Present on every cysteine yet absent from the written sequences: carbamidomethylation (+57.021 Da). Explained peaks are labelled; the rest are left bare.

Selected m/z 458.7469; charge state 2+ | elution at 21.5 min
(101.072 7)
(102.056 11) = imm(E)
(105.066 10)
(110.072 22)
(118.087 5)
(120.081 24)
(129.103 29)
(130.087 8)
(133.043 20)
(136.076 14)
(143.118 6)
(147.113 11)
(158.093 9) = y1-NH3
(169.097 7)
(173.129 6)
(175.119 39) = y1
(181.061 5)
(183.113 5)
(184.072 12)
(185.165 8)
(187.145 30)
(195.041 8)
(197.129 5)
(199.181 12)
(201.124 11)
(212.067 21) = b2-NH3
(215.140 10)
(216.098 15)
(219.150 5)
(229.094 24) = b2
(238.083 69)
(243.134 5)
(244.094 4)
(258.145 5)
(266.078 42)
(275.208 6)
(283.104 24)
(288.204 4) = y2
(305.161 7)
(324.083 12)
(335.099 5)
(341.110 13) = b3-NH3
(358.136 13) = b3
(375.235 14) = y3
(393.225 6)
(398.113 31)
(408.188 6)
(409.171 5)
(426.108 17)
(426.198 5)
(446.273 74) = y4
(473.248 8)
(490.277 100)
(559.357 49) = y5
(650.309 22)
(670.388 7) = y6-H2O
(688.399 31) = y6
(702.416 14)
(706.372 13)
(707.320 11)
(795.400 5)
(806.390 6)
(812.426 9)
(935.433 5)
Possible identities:
- NNEIASLR, near certain, 99%
Intensity explained: 30%
Bonds covered: 6 of 7
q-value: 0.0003
Neutral mass: 915.479 Da
Order not fixed by the main ion series: none

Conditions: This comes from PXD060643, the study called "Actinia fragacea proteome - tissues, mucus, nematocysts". Derived from Actinia fragacea. Recorded for this sample: extract: SDT buffer protein extract, trypsin digest. Digestion: trypsin. MS2 spectra: HCD, acquired on Q Exactive HF.